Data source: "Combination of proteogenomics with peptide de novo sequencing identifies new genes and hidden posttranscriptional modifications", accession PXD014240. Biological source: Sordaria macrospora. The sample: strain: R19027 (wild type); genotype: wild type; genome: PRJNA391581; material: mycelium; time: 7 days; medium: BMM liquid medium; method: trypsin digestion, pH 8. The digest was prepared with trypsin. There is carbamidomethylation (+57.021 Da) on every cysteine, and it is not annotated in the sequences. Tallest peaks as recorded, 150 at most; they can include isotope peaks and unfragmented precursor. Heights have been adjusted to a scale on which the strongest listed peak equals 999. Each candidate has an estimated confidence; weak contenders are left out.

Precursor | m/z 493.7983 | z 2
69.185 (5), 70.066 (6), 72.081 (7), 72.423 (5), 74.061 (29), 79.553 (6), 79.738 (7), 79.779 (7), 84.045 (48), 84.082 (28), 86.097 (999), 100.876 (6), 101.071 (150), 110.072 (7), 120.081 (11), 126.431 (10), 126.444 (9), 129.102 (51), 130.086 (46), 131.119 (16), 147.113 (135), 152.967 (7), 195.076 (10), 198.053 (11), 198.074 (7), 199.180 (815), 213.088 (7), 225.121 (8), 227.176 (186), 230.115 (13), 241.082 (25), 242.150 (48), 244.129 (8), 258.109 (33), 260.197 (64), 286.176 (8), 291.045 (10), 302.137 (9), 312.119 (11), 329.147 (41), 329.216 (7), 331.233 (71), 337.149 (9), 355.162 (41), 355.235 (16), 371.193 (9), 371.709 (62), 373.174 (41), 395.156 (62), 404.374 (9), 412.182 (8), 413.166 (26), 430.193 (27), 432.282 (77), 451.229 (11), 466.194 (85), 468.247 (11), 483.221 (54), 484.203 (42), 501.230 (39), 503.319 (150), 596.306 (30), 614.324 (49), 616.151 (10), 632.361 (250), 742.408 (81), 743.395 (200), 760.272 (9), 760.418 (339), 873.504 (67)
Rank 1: LLQEATAIK
Match confidence: firm, 99%
Precursor error: +1.3 ppm; Share of listed intensity explained: 85%; Protein: 60S ribosomal protein L8 (SMACR_03419, A0A8S8ZCL8); Organism: Sordaria macrospora; Order taken from the database: none
Peak assignments: y(1) (147.11); y(2) (260.20); y(3) (331.23); y(4) (432.28); y(5) (503.32); y(6) (632.36); y(7) (760.42); y(8) (873.50); b(2) (227.18); b(3) (355.24); y(1)-H2O (129.10); y(1)-NH3 (130.09); y(7)-H2O (742.41); y(7)-NH3 (743.40); y(7)-H2O 2+ (371.71); a(2) (199.18); internal-QE-CO (230.12); internal-LQ (242.15); internal-ATA (244.13); internal-QE (258.11); internal-TAI (286.18); internal-EAT (302.14); internal-QEA (329.15); internal-LQE (371.19); internal-EATA (373.17); internal-QEAT (430.19); immonium T (74.06); immonium E-H2O (84.05); immonium K-NH3 (84.08); immonium L/I (86.10); immonium Q (101.07)